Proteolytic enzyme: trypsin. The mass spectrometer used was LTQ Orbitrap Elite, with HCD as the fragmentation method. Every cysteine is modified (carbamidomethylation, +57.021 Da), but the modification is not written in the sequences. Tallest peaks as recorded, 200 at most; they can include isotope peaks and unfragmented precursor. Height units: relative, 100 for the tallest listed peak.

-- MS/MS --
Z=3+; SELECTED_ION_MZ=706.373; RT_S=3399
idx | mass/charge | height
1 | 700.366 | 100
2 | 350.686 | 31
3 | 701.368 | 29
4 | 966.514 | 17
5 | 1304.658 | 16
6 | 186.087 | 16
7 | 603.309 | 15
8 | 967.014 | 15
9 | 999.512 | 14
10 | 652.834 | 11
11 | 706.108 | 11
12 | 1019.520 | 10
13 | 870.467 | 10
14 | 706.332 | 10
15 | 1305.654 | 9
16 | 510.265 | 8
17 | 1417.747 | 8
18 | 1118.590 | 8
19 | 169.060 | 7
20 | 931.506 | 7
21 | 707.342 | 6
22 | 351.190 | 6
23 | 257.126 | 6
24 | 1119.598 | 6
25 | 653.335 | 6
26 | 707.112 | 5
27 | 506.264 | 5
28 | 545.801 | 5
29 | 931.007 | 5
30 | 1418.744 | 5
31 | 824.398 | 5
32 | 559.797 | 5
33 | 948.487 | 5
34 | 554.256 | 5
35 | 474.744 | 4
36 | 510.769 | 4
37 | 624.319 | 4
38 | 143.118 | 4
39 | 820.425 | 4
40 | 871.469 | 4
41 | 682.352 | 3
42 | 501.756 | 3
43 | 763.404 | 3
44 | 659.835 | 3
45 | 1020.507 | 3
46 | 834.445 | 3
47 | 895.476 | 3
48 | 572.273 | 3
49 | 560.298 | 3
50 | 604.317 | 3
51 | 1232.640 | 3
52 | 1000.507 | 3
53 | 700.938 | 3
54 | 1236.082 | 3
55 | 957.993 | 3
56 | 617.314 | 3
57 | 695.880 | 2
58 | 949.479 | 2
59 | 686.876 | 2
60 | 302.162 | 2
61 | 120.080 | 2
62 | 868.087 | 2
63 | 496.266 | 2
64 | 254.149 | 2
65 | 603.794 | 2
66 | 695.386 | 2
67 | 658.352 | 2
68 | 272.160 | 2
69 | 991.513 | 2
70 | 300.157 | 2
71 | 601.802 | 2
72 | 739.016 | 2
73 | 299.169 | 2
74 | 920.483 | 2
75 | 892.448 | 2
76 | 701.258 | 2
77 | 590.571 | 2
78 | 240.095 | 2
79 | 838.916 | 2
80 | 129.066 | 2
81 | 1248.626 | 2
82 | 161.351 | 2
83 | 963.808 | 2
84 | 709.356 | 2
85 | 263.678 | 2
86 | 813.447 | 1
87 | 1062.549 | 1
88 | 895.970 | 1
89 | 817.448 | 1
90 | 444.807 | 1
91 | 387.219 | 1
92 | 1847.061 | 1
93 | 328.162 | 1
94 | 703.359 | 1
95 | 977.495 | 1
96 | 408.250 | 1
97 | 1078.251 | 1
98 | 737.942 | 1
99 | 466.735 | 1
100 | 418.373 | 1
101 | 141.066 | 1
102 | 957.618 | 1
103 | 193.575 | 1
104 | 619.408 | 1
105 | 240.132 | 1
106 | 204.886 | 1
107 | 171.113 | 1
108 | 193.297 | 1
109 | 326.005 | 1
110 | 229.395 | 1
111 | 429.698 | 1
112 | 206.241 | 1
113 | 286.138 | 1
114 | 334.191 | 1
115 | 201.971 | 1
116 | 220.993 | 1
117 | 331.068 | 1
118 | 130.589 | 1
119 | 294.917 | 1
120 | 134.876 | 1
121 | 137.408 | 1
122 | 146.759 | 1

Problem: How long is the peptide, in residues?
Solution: It has 20 residues.

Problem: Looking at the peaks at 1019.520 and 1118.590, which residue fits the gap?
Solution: Spacing 99.070 -> valine (V), residue mass 99.068.

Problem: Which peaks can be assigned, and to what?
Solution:
700.366: y6
350.686: y6++
701.368: y6 isotope
966.514: y18++
1304.658: b13
186.087: b2
603.309: y5
967.014: y18++ isotope
999.512: y9
652.834: b13++
1019.520: b10
870.467: y8
1305.654: b13 isotope
510.265: b10++
1417.747: b14
1118.590: b11
169.060: b2-NH3
931.506: y17++ isotope
351.190: y6++ isotope
257.126: b3
1119.598: b11 isotope
653.335: b13++ isotope
506.264: y4
931.007: y17++
1418.744: b14 isotope
559.797: b11++
948.487: b9
554.256: internal-PPPFD
474.744: b9++
510.769: b10++ isotope
624.319: b12++
143.118: internal-AV-CO
820.425: b8
871.469: y8 isotope
682.352: y6-H2O
501.756: b10-NH3++
895.476: y16++
560.298: b11++ isotope
604.317: y5 isotope
1000.507: y9 isotope
957.993: y18-NH3++
302.162: y5++
120.080: immonium F
300.157: internal-AVE
299.169: internal-QAV
240.095: b3-NH3
813.447: y7
895.970: y16++ isotope
328.162: b4
977.495: b19-NH3++
171.113: internal-AV
286.138: internal-VEG

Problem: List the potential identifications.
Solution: GQAALEHLQAVEGIPPPFDK, 0.99

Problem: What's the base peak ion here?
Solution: What appears at m/z 700.366 is y6, namely the last 6 residues (PPPFDK), charge 1+.

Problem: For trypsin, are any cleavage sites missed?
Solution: No.